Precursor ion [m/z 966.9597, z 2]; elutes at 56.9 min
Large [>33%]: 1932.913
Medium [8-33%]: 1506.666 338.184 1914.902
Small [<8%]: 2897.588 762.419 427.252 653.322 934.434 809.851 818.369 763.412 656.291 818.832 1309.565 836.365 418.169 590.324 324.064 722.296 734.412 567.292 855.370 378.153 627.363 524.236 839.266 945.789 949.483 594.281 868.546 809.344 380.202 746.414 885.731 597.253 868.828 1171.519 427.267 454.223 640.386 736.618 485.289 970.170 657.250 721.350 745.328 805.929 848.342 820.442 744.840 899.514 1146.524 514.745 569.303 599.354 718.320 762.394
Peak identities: 1932.91 is parent | 1506.67 is y13 | 338.18 is y2 | 762.42 is b7 | 427.25 is b4 | 653.32 is y5 | 809.85 is y14-NH3++ | 818.37 is y14++ | 809.34 is y14-H2O++ | 1171.52 is y10 | 745.33 is y13-NH3++ | 744.84 is y13-H2O++
Shortlist:
* LLAEPTHGEMSNSIDYR [90%]
Modified residues: none
Elemental formula: C82H129N23O29S
Precursor error: +0.1 ppm
Intensity explained: 66%
Backbone bonds with an ion: 5 of 16
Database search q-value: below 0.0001
Protein: Calnexin homolog (cal1, P36581)
Observed mass: 1931.905 Da
Residues the ladder does not order: L1-A3, P5-H7, G8-N12, S13-D15, Y16-R17

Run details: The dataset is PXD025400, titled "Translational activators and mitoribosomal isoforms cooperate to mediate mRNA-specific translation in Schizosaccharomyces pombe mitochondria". The sample material stems from Schizosaccharomyces pombe 927. The sample: material: mitochondria; extract: anti-cMyc immunoprecipitate. The proteins had been digested by trypsin. MS/MS acquired on timsTOF Pro.